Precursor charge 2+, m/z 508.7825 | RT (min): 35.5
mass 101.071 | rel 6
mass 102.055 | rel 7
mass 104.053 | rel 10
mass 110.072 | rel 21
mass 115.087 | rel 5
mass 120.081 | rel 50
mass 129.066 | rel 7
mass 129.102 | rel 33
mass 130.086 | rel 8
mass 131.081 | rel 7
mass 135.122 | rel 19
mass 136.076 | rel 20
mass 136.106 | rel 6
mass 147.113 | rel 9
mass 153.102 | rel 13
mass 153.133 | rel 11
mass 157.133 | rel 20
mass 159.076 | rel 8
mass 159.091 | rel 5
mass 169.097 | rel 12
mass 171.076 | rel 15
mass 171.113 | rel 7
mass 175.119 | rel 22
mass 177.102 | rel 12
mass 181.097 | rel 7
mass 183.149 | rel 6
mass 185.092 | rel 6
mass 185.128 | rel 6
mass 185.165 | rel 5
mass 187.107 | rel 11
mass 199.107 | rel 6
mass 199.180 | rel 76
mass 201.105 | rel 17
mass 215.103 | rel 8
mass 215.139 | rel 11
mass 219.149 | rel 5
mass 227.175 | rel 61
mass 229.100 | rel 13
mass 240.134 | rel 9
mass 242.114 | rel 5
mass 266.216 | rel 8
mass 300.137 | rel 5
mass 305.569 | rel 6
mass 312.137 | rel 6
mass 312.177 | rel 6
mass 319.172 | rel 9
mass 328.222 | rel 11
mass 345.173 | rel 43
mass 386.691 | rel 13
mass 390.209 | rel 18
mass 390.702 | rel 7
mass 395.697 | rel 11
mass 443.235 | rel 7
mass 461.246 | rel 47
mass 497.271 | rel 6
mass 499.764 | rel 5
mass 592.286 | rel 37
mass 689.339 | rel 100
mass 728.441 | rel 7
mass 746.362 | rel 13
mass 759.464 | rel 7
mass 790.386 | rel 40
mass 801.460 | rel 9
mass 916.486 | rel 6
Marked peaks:
  175.119 y1 +R
  319.172 y3 +GS
  390.209 y4 +A
  461.246 y5 +A
  592.286 y6 +M
  689.339 y7 +P
  345.173 y7^2
  790.386 y8 +T
  395.697 y8^2
  227.175 b2 +LL
  328.222 b3 +T
  443.235 y5-H2O
  386.691 y8-H2O^2
  199.180 a2
  101.071 internal AG-CO
  129.066 internal AG
  171.113 internal TP-CO
  181.097 internal TP-H2O
  199.107 internal TP
  201.105 internal PM-CO
  215.139 internal LT
  229.100 internal PM
  300.137 internal PMA
  104.053 immonium M
Sequences that fit:
#1 LLTPMAAGSR [99%]
Formula: C43H77N13O13S
Explained intensity: 58%
Cleavages seen: 7 of 9
From protein: Collagen alpha-1(XII) chain (Col12a1, Q60847)
Residues: 367-376
Precursor neutral mass: 1015.550 Da
Specificity: one end was not made by the enzyme
Order not shown by the fragments: G8-S9

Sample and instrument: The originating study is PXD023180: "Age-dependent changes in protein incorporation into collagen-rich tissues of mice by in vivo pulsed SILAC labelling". The sample is from Mus musculus. Protein cleavage by trypsin. Fragmented by HCD.